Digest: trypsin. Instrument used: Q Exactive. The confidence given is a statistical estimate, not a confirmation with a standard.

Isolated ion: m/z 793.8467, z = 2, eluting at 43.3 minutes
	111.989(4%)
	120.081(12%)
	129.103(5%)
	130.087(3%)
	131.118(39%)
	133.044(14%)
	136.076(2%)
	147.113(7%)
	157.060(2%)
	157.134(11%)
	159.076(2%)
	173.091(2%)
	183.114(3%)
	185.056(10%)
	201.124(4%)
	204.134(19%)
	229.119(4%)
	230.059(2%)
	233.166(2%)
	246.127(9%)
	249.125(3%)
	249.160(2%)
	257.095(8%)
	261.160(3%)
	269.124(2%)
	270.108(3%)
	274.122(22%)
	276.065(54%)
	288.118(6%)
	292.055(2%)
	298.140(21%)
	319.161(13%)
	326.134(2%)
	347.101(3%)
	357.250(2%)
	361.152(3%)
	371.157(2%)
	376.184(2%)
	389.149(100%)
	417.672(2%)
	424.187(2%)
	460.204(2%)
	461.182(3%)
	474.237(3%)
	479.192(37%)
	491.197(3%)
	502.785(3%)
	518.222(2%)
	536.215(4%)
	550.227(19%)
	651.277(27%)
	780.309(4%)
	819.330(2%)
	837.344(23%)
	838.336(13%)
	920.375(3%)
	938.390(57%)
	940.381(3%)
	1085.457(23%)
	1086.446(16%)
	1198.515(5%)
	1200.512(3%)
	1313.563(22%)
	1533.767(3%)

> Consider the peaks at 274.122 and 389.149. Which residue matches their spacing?
The difference is 115.027, which corresponds to aspartate (D), residue mass 115.027.

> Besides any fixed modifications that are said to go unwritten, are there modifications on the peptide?
Yes, this peptide has carbamidomethylation on C2 and carbamidomethylation on C11.

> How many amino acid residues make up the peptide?
Residue count: 14.

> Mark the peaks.
- y1 +K, 147.113
- y2 +G, 204.134
- y3 +D, 319.161
- y4 +C[Carbamidomethyl], 479.192
- y5 +A, 550.227
- y6 +T, 651.277
- y8 +GE, 837.344
- y9 +T, 938.390
- y10 +F, 1085.457
- y12 +DL, 1313.563
- b2 +LC[Carbamidomethyl], 274.122
- b3 +D, 389.149
- y1-H2O, 129.103
- y1-NH3, 130.087
- y4-H2O, 461.182
- y8-H2O, 819.330
- y9-H2O, 920.375
- a2, 246.127
- a3, 361.152
- internal TG, 159.076
- internal TA, 173.091
- internal DL-CO, 201.124
- internal DL, 229.119
- internal LF-CO, 233.166
- internal FT, 249.125
- internal LF, 261.160
- internal TGE-H2O, 270.108
- internal C[Carbamidomethyl]D, 276.065
- internal TGE, 288.118
- internal AC[Carbamidomethyl]D, 347.101
- internal DLF, 376.184
- internal C[Carbamidomethyl]DLF, 536.215
- immonium F, 120.081
- immonium C(cam), 133.044

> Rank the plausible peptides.
LC[Carbamidomethyl]DLFTGETAC[Carbamidomethyl]DGK (99%)

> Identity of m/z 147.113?
At m/z 147.113 the ion is y1, which denotes the last residue (K), charge 1+.

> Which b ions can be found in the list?
b2 and b3.

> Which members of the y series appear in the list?
y1, y2, y3, y4, y5, y6, y8, y9, y10 and y12.